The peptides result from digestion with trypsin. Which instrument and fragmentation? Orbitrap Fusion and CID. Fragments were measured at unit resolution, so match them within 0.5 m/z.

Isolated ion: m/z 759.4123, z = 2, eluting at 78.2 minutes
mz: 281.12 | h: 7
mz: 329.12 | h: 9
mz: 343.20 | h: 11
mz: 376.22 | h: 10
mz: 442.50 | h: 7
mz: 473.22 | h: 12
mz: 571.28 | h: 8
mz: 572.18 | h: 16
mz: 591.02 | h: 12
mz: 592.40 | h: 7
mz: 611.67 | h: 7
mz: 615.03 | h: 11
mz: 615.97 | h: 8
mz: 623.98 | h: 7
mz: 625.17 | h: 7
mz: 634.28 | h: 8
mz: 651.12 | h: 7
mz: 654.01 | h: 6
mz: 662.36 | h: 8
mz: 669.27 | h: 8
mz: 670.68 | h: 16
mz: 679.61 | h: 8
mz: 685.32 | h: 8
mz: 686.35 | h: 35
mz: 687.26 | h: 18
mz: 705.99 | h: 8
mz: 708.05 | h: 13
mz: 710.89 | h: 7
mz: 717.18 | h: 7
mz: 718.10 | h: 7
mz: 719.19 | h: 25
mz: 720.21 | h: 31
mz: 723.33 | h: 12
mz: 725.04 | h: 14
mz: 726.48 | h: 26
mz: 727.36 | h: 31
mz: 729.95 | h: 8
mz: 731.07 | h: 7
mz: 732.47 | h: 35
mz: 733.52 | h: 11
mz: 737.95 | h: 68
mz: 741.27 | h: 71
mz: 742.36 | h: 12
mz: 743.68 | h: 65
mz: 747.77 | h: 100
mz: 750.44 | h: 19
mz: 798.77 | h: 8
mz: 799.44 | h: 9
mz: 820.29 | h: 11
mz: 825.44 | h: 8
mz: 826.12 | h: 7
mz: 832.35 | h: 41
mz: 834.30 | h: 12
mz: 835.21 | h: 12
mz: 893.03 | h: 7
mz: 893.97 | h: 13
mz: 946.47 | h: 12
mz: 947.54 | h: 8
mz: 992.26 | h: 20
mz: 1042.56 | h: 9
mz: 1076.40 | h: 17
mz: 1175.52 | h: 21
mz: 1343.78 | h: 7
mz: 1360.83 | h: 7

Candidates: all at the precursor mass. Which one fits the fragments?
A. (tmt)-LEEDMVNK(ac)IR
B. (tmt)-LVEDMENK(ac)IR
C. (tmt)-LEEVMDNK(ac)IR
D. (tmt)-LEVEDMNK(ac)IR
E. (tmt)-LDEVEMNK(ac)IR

B, (tmt)-LVEDMENK(ac)IR. How many b and y ions does each candidate match? 6 for A, 11 for B, 7 for C, 8 for D and 8 for E.

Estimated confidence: firm
What each peak is:
ion	m/z
b1	343.20
b3	571.28
y4	572.18
b4-NH3	669.27
b4	686.35
b4+i	687.26
precursor-H2O^2	750.44
b5-H2O	799.44
y6	832.35
b6	946.47
y8	1076.40
y9	1175.52
b9	1343.78